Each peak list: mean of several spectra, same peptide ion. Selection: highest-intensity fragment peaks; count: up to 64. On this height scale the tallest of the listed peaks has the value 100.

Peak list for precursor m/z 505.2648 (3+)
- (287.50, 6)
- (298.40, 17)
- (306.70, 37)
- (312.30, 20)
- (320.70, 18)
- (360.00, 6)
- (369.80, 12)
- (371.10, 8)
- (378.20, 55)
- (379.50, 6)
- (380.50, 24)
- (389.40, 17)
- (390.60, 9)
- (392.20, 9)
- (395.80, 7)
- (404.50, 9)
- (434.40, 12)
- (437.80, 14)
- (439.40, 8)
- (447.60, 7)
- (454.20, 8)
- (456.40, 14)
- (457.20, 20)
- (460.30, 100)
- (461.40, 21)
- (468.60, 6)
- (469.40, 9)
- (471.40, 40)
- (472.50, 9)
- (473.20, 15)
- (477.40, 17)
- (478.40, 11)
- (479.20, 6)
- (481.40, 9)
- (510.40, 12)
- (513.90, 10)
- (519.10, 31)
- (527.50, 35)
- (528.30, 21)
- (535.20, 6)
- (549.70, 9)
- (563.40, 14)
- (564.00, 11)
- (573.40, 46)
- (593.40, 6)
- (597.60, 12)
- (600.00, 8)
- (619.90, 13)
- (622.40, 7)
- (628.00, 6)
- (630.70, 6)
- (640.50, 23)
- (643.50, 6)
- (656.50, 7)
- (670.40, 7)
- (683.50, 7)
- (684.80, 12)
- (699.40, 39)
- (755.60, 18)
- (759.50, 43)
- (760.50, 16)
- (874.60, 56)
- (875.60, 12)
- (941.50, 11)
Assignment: FHQNIDWIALEK
Est. probability: 0.99
Mods: none; Formula: C71H104N18O19; Intensity explained: 59%; Cleavages seen: 8 of 11; From protein: Uncharacterized protein C31A2.10 (SPAC31A2.10, Q09721); Protein's organism: Schizosaccharomyces pombe; Residues the ladder does not order: F1-N4
Assigned peaks: 287.50 [y5 2+], 320.70 [b5 2+], 378.20 [b6 2+], 380.50 [y6 2+], 389.40 [y3], 437.80 [y7 2+], 460.30 [y4], 461.40 [y4 13C], 471.40 [b7 2+], 510.40 [b4-NH3], 519.10 [b8-H2O 2+], 527.50 [b4], 563.40 [b9 2+], 573.40 [y5], 619.90 [b10 2+], 622.40 [b5-H2O], 640.50 [b5], 684.80 [b11 2+], 755.60 [b6], 759.50 [y6], 760.50 [y6 13C], 874.60 [y7], 875.60 [y7 13C], 941.50 [b7]

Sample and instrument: This one is from Schizosaccharomyces pombe. Fragmented by CID. The fragment scans are low resolution (about ±0.5 m/z).